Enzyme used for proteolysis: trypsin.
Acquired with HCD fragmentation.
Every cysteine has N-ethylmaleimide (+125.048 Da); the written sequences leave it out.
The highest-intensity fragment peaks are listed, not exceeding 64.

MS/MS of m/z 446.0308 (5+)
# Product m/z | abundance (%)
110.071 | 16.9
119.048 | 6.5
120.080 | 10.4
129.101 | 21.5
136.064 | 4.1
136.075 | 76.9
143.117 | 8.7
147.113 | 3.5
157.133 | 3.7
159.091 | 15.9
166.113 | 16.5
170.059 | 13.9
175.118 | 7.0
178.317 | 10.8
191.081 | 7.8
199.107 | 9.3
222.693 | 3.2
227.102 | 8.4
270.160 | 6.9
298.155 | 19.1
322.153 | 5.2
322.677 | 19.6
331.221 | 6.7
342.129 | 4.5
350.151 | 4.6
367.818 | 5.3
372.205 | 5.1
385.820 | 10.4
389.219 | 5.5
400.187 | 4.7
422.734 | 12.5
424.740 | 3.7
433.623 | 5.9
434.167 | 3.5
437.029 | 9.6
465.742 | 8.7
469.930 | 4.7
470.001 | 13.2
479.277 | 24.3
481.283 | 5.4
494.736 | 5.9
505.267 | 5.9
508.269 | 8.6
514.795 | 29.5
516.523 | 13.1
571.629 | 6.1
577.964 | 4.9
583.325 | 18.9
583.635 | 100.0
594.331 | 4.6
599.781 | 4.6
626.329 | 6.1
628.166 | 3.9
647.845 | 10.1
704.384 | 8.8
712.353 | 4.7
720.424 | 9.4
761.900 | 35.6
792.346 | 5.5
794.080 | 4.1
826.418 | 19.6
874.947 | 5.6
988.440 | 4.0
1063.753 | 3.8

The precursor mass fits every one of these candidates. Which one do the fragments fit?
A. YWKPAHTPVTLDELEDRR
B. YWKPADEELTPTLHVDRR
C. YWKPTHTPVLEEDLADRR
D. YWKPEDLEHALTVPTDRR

YWKPEDLEHALTVPTDRR, labeled D. Count of matched b and y ions: 9 for A, 8 for B, 8 for C and 21 for D.

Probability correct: 0.99
Ions assigned: [(583.64, "y15^3"), (136.08, "imm(Y)"), (761.90, "y13^2"), (514.80, "y9^2"), (479.28, "y8^2"), (322.68, "y5^2"), (826.42, "y14^2"), (583.33, "y10^2"), (110.07, "imm(H)"), (166.11, "y2^2"), (159.09, "imm(W)"), (422.73, "y7^2"), (647.85, "y11^2"), (199.11, "internal PT"), (704.38, "y12^2"), (508.27, "y13^3"), (227.10, "internal PE"), (175.12, "y1"), (331.22, "y2"), (626.33, "y16^3"), (874.95, "y15^2"), (389.22, "y10^3"), (322.15, "a2"), (400.19, "b9^3"), (469.93, "y12^3"), (350.15, "b2"), (599.78, "b9^2"), (342.13, "internal PED")]